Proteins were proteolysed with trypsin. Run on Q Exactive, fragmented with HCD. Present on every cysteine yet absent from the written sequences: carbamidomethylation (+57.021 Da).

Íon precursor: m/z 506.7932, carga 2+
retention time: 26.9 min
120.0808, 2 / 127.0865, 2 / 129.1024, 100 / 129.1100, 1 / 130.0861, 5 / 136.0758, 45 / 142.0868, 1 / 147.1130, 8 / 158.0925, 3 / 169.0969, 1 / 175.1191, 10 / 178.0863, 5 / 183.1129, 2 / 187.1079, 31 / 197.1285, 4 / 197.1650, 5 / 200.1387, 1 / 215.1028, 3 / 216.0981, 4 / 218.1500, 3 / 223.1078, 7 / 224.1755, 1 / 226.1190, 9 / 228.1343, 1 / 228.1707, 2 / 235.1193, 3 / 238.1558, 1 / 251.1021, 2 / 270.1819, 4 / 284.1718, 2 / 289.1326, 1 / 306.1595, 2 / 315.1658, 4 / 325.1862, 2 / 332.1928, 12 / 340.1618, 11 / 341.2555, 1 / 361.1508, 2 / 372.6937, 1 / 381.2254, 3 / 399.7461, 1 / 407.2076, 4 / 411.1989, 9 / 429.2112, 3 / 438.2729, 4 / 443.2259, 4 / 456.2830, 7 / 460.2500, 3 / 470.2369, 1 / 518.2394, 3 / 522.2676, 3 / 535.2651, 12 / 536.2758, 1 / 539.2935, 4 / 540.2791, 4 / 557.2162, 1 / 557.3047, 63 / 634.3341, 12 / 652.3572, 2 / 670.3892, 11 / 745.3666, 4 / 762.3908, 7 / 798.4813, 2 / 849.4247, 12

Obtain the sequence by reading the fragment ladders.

The precursor m/z of 506.7932 at charge 2+ translates to a neutral mass of 1011.572 Da.

The y series goes from the C-terminus, and its starting value is water plus a proton (19.018):
y1 147.1130: +128.0952 = K
y2 218.1500: +71.0370 = A
y3 332.1928: +114.0428 = N
y4 460.2500: +128.0572 = Q
y5 557.3047: +97.0547 = P
y6 670.3892: +113.0845 = L/I
y7 798.4813: +128.0921 = K
Last y ion to MH+: 214.10 = a gap that fits D + V (order open)

Series: b; read from: N-terminus; start: a proton (1.007):
b2 215.1028: +214.0955 = a gap that fits D + V (order open)
b4 456.2830: +241.1802 = a gap that fits K + L/I (order open)

So far the sequence reads <214.0955>KLPQNAK, with masses in place of the unread parts. Leu and Ile weigh the same, so both are written L.

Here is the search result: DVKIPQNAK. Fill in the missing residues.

214.0955: DV, 214.095 by calculation
Its calculated mass is 1011.571 Da, and the precursor gives 1011.572.

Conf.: very strong, 99%
Ion assignments:
* 147.1130 = y1
* 218.1500 = y2
* 332.1928 = y3
* 460.2500 = y4
* 557.3047 = y5
* 670.3892 = y6
* 798.4813 = y7
* 399.7461 = y7++
* 215.1028 = b2
* 456.2830 = b4
* 129.1024 = y1-H2O
* 130.0861 = y1-NH3
* 200.1387 = y2-H2O
* 315.1658 = y3-NH3
* 443.2259 = y4-NH3
* 540.2791 = y5-NH3
* 325.1862 = b3-H2O
* 438.2729 = b4-H2O
* 187.1079 = a2
* 340.1618 = int. PQN
* 341.2555 = int. VKI
* 411.1989 = int. PQNA
Apparently also in the isolation window: YSQVQTMR, charge 2, m/z 506.75; its peaks: y1 175.1191, b2 251.1021, y2 306.1595, y3 407.2076, y4 535.2651, y5 634.3341, y6 762.3908, y7 849.4247